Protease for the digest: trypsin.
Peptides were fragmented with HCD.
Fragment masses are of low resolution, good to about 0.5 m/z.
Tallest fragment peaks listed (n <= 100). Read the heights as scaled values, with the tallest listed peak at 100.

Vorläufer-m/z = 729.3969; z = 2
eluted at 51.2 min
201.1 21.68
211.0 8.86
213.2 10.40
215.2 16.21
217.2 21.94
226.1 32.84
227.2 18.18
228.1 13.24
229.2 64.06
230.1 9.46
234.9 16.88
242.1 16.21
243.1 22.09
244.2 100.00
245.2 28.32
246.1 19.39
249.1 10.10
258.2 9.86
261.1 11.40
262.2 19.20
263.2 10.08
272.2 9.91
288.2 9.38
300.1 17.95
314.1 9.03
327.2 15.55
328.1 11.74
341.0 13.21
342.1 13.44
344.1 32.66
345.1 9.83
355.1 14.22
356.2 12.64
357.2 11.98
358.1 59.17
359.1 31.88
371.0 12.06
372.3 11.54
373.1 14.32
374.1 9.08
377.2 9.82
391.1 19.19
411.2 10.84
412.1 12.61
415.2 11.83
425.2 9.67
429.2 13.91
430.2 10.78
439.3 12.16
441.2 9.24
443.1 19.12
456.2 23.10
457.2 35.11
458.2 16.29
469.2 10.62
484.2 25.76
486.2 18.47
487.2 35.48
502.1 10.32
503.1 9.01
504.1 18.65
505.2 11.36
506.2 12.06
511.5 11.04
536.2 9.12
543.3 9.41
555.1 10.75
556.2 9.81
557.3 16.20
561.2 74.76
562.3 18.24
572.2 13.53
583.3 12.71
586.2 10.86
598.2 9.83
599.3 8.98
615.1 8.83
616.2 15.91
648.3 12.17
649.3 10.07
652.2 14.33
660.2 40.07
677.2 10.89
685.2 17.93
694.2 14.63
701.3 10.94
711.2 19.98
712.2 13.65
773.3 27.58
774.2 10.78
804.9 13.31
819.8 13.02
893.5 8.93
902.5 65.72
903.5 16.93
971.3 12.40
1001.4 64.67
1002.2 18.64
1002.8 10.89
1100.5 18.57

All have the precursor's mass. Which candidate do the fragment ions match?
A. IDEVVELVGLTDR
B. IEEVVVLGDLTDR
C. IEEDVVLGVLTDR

(A)
Matched b and y ions by option: 14 for A, 5 for B and 12 for C.

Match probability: 99%
Peak labels:
- a2, 201.1
- b2-18, 211.0
- b2, 229.2
- b3, 358.1
- y3, 391.1
- a4, 429.2
- b4, 457.2
- y4-17, 487.2
- y4, 504.1
- y5, 561.2
- y5 M+1, 562.3
- y6, 660.2
- b6, 685.2
- y7, 773.3
- y7 M+1, 774.2
- y8, 902.5
- y8 M+1, 903.5
- y9, 1001.4
- y10, 1100.5